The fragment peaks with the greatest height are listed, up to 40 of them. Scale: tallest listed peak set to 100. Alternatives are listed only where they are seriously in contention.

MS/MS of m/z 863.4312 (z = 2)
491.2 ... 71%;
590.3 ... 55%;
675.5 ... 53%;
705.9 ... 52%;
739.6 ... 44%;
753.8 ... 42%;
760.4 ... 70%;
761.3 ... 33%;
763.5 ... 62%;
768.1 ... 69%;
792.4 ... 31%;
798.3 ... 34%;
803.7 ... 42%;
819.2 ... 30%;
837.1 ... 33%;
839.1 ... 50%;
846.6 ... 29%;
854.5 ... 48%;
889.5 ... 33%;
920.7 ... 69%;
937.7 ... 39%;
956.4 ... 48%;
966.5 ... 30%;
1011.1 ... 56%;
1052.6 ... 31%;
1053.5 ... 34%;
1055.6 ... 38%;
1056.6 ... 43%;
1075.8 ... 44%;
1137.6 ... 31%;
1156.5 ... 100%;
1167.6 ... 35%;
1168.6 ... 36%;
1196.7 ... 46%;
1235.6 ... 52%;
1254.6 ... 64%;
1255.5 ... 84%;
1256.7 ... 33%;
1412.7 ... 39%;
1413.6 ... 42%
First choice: SLLSASDYEGLVEQSK
Estimated confidence: confident
Mods: none
Molecular formula: C74H120N18O29
Intensity explained: 35%
Bond coverage: 9 of 15
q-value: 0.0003
From protein: Glycine cleavage system H protein (KP509_26G032600, A0A8T2RLT7)
Position in protein: 191-206
Measured neutral mass: 1724.848 Da
Interpreted peaks:
491.2,y4
590.3,y5
760.4,y7
889.5,y8
1052.6,y9
1167.6,y10
1254.6,y11
1412.7,y13
763.5,y14^2+
966.5,b9
1235.6,b12
854.5,precursor-18^2+
761.3,y7 iso1
1413.6,y13 iso1

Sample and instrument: The sample was taken from Ceratopteris richardii. Recorded for this sample: run type: fraction series; material: frond extract; extract: native extract, size exclusion chromatography. enzyme=trypsin. The mass spectrometer used for acquisition was Orbitrap Fusion. Fragment masses are of low resolution, good to about 0.5 m/z.